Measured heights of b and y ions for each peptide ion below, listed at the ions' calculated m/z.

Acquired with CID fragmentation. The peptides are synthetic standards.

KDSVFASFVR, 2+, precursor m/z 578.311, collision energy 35
175.1190 4 y(1)
244.1292 19 b(2)
274.1874 2 y(2)
331.1612 2 b(3)
368.1872 2 b(7)^2
413.2345 4 y(7)^2
421.2558 7 y(3)
430.2296 7 b(4)
491.2556 1 b(9)^2
508.2878 23 y(4)
514.2640 2 y(9)^2
648.3351 7 b(6)
726.3933 96 y(6)
735.3672 3 b(7)
825.4617 19 y(7)
882.4356 4 b(8)
912.4938 66 y(8)
981.5040 8 b(9)
1027.5208 100 y(9)

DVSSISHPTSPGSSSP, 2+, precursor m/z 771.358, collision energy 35
434.1881 1 y(5)
502.2508 3 b(5)
531.2409 40 y(6)
589.2828 6 b(6)
618.2729 15 y(7)
620.7938 1 y(13)^2
626.7938 16 b(13)^2
664.3099 9 y(14)^2
670.3099 4 b(14)^2
713.8259 100 b(15)^2
719.3206 1 y(8)
726.3417 12 b(7)
816.3734 9 y(9)
924.4421 15 b(9)
953.4323 5 y(10)
1011.4742 58 b(10)
1040.4644 11 y(11)
1153.5483 1 y(12)
1165.5483 4 b(12)
1252.5804 15 b(13)
1339.6124 15 b(14)
1426.6809 23 y(15)

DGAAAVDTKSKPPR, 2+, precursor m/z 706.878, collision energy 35
244.0928 8 b(3)
272.1717 3 y(2)
315.1299 8 b(4)
369.2245 60 y(3)
386.1670 17 b(5)
407.2507 2 y(7)^2
464.7642 3 y(8)^2
485.2354 10 b(6)
497.3195 16 y(4)
514.2984 11 y(9)^2
549.8170 15 y(10)^2
584.3515 36 y(5)
585.3355 30 y(11)^2
600.2624 9 b(7)
619.8224 2 b(13)^2
620.8541 10 y(12)^2
649.3647 100 y(13)^2
712.4464 5 y(6)
813.4941 52 y(7)
829.4050 6 b(9)
916.4371 12 b(10)
928.5211 57 y(8)
1027.5895 32 y(9)
1044.5320 38 b(11)
1098.6266 15 y(10)
1141.5848 2 b(12)
1169.6637 2 y(11)
1238.6376 3 b(13)

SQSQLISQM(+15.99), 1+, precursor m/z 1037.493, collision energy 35
294.1118 2 y(2)
381.1439 14 y(3)
431.1885 5 b(4)
494.2279 29 y(4)
544.2725 21 b(5)
607.3120 20 y(5)
657.3566 100 b(6)
735.3705 9 y(6)
744.3887 33 b(7)
822.4026 33 y(7)
872.4472 48 b(8)
950.4612 2 y(8)